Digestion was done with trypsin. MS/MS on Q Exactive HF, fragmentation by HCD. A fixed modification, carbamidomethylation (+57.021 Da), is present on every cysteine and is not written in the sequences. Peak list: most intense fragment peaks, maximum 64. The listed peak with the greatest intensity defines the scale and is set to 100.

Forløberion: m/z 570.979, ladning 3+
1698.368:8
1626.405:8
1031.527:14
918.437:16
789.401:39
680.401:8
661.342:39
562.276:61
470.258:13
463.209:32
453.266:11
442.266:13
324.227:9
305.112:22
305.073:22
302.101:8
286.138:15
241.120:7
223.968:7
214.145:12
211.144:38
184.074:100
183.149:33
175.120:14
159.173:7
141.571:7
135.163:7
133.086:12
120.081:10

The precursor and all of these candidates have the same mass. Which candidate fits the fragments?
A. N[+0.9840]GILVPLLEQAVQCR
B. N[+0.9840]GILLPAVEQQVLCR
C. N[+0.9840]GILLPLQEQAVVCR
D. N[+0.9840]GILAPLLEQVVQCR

Option D. How many b and y ions does each candidate match? 4 for A, 4 for B, 2 for C and 10 for D.

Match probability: 0.95
Peaks accounted for: y4 at 562.276, y5 at 661.342, y6 at 789.401, int. PL at 211.144, int. PL-CO at 183.149, y3 at 463.209, y7 at 918.437, b3 at 286.138, y1 at 175.120, y8 at 1031.527, b5 at 470.258, a5 at 442.266, int. PLLE at 453.266, int. PLL at 324.227, b7 at 680.401